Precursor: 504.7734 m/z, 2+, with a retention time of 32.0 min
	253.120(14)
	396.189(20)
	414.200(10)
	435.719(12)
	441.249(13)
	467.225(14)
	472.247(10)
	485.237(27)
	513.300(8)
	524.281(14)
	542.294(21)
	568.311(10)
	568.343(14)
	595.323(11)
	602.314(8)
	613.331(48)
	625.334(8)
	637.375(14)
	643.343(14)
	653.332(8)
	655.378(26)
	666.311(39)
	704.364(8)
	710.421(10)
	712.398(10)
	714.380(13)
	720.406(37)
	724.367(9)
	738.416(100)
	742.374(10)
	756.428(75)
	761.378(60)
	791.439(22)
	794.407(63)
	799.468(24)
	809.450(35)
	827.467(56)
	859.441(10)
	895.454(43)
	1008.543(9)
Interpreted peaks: y2 253.120, internal PAGST 414.200, internal PAGSTA 485.237, b6 568.343, b7-H2O 637.375, b7 655.378, y7 666.311, b8-H2O 738.416, b8 756.428, y8 794.407, a9 799.468, b9-H2O 809.450, b9 827.467, y9 895.454, parent 1008.543
Interpretation: LTKPAGSTAY 99%
Mods: none | Calculated monoisotopic mass: 1007.5288 Da | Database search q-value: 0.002 | Observed mass: 1007.532 Da | Termini: one end was not made by the enzyme | Residues the ladder does not order: P4-G6

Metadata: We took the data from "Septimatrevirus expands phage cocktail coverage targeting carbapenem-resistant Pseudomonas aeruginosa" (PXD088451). The digestion used trypsin. Recorded on timsTOF HT.